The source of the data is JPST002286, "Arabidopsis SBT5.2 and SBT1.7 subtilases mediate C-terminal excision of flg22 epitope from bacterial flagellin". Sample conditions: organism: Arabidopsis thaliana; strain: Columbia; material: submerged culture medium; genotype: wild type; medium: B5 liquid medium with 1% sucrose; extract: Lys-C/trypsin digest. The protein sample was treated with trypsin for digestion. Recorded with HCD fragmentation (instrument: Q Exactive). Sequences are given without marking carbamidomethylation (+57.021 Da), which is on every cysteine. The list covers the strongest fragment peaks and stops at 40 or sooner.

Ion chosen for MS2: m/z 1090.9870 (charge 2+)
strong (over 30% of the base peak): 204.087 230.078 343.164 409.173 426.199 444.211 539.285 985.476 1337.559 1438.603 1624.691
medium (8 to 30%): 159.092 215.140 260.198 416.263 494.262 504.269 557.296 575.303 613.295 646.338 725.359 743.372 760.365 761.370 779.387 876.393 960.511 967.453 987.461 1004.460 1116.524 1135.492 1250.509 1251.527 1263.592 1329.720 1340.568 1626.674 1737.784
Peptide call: DNLTLWTSDMQDDAADEIK (prob. 99%)
PTMs: none; Bond coverage: 15 of 18; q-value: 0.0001; Observed mass: 2179.959 Da
Fragment assignments: 159.092 (immonium W) | 215.140 (internal-LT) | 230.078 (b2) | 260.198 (y2) | 343.164 (b3) | 426.199 (b4-H2O) | 444.211 (b4) | 504.269 (y4) | 539.285 (b5-H2O) | 557.296 (b5) | 575.303 (y5) | 646.338 (y6) | 725.359 (b6-H2O) | 743.372 (b6) | 761.370 (y7) | 876.393 (y8) | 967.453 (y17-H2O++) | 1004.460 (y9) | 1135.492 (y10) | 1250.509 (y11) | 1337.559 (y12) | 1438.603 (y13) | 1624.691 (y14) | 1737.784 (y15)